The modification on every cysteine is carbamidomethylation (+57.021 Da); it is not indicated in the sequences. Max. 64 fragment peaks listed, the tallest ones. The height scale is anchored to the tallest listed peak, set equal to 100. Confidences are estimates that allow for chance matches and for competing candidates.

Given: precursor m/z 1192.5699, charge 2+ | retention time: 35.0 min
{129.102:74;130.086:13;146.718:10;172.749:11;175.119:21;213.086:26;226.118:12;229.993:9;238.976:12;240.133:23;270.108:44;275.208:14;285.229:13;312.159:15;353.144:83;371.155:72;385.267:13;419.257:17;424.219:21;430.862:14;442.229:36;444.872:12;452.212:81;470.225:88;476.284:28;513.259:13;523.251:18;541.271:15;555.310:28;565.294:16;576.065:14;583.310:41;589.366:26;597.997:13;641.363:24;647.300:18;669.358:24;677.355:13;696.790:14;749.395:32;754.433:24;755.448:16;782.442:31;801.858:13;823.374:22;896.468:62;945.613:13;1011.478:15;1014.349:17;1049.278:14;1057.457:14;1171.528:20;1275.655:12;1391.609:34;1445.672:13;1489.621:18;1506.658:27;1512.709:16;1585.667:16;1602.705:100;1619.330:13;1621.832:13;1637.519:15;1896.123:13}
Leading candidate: KAPDGTVIPNGYCDFCLGGSKK
Confidence: confident, 99%
Other possibilities: none in contention
Formula: C103H162N28O33S2 | Bond coverage: 9 of 21
Peaks accounted for: 129.102 [y1-H2O+], 130.086 [y1-NH3+], 270.108 [int. PDG], 275.208 [y2+], 371.155 [int. PDGT], 452.212 [b5-NH3+], 470.225 [int. PDGTV], 476.284 [y5+], 583.310 [int. PDGTVI], 589.366 [y6+], 641.363 [a7+], 669.358 [b7+], 749.395 [y7+], 782.442 [b8+], 801.858 [y14++], 896.468 [y8+], 1171.528 [y10+], 1391.609 [y12+], 1585.667 [y14-NH3+], 1602.705 [y14+]

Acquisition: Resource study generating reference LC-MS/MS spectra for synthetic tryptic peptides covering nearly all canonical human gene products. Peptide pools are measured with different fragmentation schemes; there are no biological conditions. The sample: run type: standard. Fragment ions were generated by HCD. These are synthetic peptides, not a digest.